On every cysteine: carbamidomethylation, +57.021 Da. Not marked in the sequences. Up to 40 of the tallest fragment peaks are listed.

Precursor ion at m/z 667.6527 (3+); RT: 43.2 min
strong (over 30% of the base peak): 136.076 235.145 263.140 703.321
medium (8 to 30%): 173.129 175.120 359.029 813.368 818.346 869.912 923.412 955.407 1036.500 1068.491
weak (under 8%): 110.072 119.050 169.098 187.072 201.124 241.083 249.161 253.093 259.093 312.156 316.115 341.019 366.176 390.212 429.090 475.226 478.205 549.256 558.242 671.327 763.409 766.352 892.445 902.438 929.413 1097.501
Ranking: {"VYLGEEELLHDPMGQDR": "high"}
Elemental formula: C86H133N23O30S; Bonds covered: 8 of 16; Protein: Thioredoxin domain-containing protein 15 (TXNDC15, Q96J42); Taxon: Homo sapiens; Stretches of unproven order: V1-Y2, G4-L8, P12-M13, G14-D16
Ion assignments:
y6: 703.321
a2: 235.145
imm. Y: 136.076
b2: 263.140
y8: 955.407
y1: 175.120
y7: 818.346
y15^2: 869.912
y9: 1068.491
y14^2: 813.368
y8^2: 478.205
int(EE): 259.093
imm. H: 110.072
int(GE): 187.072
y4: 475.226
int(HD): 253.093
int(LHD): 366.176
int(GEE): 316.115
int(EE-H2O): 241.083

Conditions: The sample material stems from Homo sapiens. Note that fragmentation was by HCD.